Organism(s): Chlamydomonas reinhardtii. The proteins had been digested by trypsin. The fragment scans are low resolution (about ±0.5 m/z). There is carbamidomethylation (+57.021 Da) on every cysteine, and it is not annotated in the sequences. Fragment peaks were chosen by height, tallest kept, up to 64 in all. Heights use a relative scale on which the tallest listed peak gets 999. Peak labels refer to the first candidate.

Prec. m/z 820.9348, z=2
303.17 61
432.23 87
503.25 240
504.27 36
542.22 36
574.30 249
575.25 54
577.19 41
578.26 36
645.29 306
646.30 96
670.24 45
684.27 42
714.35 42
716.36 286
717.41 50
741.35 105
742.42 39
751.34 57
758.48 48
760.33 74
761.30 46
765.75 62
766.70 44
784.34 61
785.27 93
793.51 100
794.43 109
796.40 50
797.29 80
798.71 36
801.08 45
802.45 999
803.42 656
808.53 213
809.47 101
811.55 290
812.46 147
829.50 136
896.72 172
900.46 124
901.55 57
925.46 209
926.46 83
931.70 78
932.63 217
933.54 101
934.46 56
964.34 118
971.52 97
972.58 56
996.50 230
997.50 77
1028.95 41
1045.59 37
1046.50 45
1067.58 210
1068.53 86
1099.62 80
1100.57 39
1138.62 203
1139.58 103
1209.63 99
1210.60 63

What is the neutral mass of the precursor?
1639.855 Da [(m/z − 1.00728) × 2].

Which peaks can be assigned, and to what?
303.17 [y2 +QR], 432.23 [y3 +E], 503.25 [y4 +A], 574.30 [y5 +A], 645.29 [y6 +A], 716.36 [y7 +A], 829.50 [y8 +L], 900.46 [y9 +A], 971.52 [y10 +A], 1099.62 [y11 +Q], 542.22 [b5], 670.24 [b6 +Q], 741.35 [b7 +A], 925.46 [b9 +AL], 996.50 [b10 +A], 1067.58 [b11 +A], 1138.62 [b12 +A], 1209.63 [b13 +A], 794.43 [b8-H2O], 504.27 [y4 M+1], 575.25 [y5 M+1], 646.30 [y6 M+1], 717.41 [y7 M+1], 742.42 [b7 M+1], 901.55 [y9 M+1], 926.46 [b9 M+1], 972.58 [y10 M+1], 997.50 [b10 M+1], 1068.53 [b11 M+1], 1100.57 [y11 M+1], 1139.58 [b12 M+1], 1210.60 [b13 M+1]

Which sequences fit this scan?
* AVEELQAALAAAAEQR, 99%

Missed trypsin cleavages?
The peptide contains none.

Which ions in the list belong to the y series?
y2, y3, y4, y5, y6, y7, y8, y9, y10 and y11.

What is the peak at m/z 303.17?
Ion: y2. m/z: 303.17. Corresponds to the last 2 residues (QR), charge 1+.

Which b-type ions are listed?
b5, b6, b7, b9, b10, b11, b12 and b13.